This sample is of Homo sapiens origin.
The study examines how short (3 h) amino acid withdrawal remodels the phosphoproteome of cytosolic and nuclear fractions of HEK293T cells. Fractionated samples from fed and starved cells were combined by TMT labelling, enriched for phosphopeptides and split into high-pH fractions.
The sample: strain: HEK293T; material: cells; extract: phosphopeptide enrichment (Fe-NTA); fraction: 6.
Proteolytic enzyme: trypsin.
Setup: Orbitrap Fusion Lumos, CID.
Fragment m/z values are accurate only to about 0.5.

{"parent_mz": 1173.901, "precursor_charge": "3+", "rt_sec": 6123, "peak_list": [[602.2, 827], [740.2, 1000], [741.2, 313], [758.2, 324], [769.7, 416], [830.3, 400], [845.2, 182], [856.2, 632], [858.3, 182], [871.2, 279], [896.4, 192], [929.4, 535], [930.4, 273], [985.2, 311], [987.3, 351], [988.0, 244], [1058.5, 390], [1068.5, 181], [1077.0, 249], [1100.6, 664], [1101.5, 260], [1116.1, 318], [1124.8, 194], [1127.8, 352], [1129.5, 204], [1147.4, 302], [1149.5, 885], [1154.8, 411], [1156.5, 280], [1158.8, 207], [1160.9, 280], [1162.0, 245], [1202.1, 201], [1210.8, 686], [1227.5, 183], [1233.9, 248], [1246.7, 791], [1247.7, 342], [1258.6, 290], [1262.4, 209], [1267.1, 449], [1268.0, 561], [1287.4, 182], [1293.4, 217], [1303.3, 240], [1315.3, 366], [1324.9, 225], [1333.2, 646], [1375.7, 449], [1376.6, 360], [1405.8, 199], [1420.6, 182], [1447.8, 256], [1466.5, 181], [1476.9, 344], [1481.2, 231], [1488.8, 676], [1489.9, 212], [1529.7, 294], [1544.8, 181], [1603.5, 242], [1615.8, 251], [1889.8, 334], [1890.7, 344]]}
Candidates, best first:
  [TMT6plex]-EGISDVVEGMELNSSITSQDVLMSS[Phospho]PEK[TMT6plex] (confidence 90%)
  [TMT6plex]-EGISDVVEGMELNSSITSQDVLMS[Phospho]SPEK[TMT6plex] (confidence 5%)
Localization is not certain.
Explained intensity: 42% | Bond coverage: 14 of 27 | Order not shown by the fragments: E1-V6, G9-M10, N13-S14, S15-I16, S18-D20, S24-S25, P26-K28
Fragment assignments (first sequence): 602.2 is y(3) +PEK[TMT6plex] | 856.2 is y(5) +SS[Phospho] | 987.3 is y(6) +M | 1100.6 is y(7) +L | 1529.7 is y(11) | 830.3 is b(6) | 929.4 is b(7) +V | 1058.5 is b(8) +E | 1246.7 is b(10) +GM | 1375.7 is b(11) +E | 1488.8 is b(12) +L | 845.2 is b(14)^2 +NS | 1889.8 is b(16) +SI | 1160.9 is b(20)^2 | 1210.8 is b(21)^2 +V | 1267.1 is b(22)^2 +L | 930.4 is b(7)+i | 1247.7 is b(10)+i | 1376.6 is b(11)+i | 1489.9 is b(12)+i | 1890.7 is b(16)+i